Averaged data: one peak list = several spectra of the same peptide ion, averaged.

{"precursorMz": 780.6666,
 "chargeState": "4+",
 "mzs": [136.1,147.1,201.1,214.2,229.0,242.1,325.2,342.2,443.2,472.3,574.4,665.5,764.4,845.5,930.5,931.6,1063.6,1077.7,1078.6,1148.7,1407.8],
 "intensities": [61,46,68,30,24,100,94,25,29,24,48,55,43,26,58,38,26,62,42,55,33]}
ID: LQPQVVVTGMAQFEAITSAAFENLLNVTK, probability 0.90
Mods: none
Elemental formula: C140H227N35O43S
Calculated monoisotopic mass: 3118.6373 Da
Explained intensity: 65%
Protein's organism: Zea mays
Order not shown by the fragments: L1-Q2, P3-V6, T8-I16, T17-A19, E22-L24, L25-T28
Assigned peaks:
147.1 → y1
214.2 → a2
242.1 → b2
443.2 → y4-H2O
574.4 → y5
665.5 → b6
764.4 → b7
930.5 → y8
931.6 → y8 isotope
1077.7 → y9
1078.6 → y9 isotope
1148.7 → y10
1407.8 → y13

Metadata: Species: Zea mays. Ions fragmented via HCD. Expect fragment mass errors of up to 0.5 m/z.